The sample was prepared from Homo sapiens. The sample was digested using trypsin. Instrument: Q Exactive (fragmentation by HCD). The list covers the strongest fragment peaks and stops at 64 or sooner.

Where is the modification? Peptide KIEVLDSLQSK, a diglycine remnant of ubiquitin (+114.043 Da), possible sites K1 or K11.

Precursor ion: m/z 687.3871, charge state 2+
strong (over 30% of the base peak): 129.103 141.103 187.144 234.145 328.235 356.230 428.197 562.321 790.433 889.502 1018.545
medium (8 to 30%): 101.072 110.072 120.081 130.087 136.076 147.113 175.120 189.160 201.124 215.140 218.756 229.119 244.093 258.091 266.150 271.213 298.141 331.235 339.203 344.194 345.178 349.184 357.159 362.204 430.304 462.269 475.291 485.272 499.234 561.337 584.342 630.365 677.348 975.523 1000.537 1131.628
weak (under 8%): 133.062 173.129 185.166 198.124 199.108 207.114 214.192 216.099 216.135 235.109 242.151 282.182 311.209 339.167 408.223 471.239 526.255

Checked against y5 at 562.321, y7 at 790.433 and y9 at 1018.545: K1 fits, no fit for K11. With the modification at K1, the peptide reads K[GG]IEVLDSLQSK.

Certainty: secure
Annotated peaks:
ion	m/z
immonium Q	101.072
y1-H2O	129.103
y1-NH3	130.087
y1	147.113
int(SL-CO)	173.129
int(SL)	201.124
int(QS)	216.099
y2-H2O	216.135
int(EV)	229.119
y2	234.145
int(LQ)	242.151
a2	328.235
b2-NH3	339.203
y3-H2O	344.194
y3-NH3	345.178
b2	356.230
y3	362.204
y4	475.291
b3	485.272
y5	562.321
b4	584.342
y6	677.348
y7	790.433
y8	889.502
y9-H2O	1000.537
y9	1018.545
y10	1131.628